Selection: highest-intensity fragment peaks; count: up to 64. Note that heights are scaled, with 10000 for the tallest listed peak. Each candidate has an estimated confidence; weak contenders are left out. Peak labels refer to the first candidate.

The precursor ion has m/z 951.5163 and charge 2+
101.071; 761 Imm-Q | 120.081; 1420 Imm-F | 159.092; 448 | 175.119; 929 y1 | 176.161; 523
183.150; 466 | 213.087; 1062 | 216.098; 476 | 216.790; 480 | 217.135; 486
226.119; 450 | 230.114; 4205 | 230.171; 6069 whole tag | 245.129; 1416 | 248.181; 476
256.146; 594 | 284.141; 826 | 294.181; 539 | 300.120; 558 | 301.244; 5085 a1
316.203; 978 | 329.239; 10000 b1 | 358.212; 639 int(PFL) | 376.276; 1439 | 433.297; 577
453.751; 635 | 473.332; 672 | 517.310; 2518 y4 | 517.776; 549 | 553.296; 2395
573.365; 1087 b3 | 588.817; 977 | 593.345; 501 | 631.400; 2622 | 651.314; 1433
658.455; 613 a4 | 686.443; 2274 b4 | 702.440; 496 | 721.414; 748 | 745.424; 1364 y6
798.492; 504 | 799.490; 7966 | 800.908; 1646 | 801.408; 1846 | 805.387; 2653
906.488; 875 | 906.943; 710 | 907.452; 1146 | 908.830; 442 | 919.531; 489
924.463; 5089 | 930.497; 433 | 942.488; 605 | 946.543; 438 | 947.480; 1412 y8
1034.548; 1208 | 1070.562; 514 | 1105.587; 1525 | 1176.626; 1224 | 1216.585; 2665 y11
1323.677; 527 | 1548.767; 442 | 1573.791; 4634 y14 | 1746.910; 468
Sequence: [TMT6plex]-VPFLPGDSDLDQLTR
Reliability: 99%
Chemical formula: C82[13C]4H137N20[15N]O27
Mass error: +4.4 ppm
Explained intensity: 42%
Cleavages seen: 7 of 14
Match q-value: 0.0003
Protein: Cyclin-dependent kinase 7 (Cdk7, P51952)
Position in protein: 202-216
Observed mass: 1901.018 Da
Stretches of unproven order: P2-F3, P5-D7, S8-D9, L10-D11, Q12-T14

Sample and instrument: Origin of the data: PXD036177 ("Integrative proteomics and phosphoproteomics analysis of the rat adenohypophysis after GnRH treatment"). The sample material stems from Rattus norvegicus. Sample conditions: material: adenohypophysis; multiplexed conditions: negative control and GnRH (gonadorelin) treated. Peptides were generated by digestion with trypsin. The instrument in this experiment was Q Exactive HF; ions were fragmented by HCD.